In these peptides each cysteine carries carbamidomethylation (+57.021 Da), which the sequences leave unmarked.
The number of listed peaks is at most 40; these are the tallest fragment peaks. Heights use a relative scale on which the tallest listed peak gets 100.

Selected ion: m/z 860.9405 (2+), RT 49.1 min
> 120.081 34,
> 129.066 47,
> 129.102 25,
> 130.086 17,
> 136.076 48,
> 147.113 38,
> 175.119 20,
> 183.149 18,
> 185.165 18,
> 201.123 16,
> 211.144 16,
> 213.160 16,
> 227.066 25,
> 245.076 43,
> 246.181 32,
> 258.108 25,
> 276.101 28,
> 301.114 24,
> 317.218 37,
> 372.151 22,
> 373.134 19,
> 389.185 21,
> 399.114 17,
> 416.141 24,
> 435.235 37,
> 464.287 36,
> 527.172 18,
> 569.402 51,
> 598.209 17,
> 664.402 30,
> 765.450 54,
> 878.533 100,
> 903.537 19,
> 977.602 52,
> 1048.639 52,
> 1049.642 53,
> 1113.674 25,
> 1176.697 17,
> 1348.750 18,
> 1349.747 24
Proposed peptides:
- GAEDN[+0.9840]GQAVITSLFAVK: high
Formula: C75H121N19O27
Explained intensity: 74%
Backbone bonds with an ion: 13 of 16
Protein match: Succinyl-diaminopimelate desuccinylase (COPRO5265_0246, B5Y767)
Protein positions: 121-137
Measured neutral mass: 1719.866 Da
Ions assigned:
m/z 120.08: immonium F
m/z 129.07: b2
m/z 129.10: y1-H2O
m/z 130.09: y1-NH3
m/z 147.11: y1
m/z 185.17: internal-VI-CO
m/z 201.12: internal-SL
m/z 213.16: internal-VI
m/z 227.07: internal-ED-H2O
m/z 245.08: internal-ED
m/z 246.18: y2
m/z 258.11: b3
m/z 301.11: internal-N[+0.9840]GQ
m/z 317.22: y3
m/z 372.15: internal-N[+0.9840]GQA
m/z 373.13: b4
m/z 416.14: internal-DN[+0.9840]GQ
m/z 464.29: y4
m/z 527.17: b6-H2O
m/z 664.40: y6
m/z 765.45: y7
m/z 878.53: y8
m/z 977.60: y9
m/z 1048.64: y10
m/z 1049.64: y10 iso1
m/z 1176.70: y11
m/z 1348.75: y13
m/z 1349.75: y13 iso1

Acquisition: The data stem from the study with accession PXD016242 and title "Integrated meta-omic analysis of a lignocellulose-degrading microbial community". Experimental condition: organism: SEM1b microbial consortium (Ruminiclostridium thermocellum, Coprothermobacter proteolyticus, Methanothermobacter thermautotrophicus and others); material: cells from culture; medium: spruce cellulose medium; time: 13 h. Peptides were generated by digestion with trypsin. For these measurements the instrument was Q Exactive and fragmentation was done by HCD.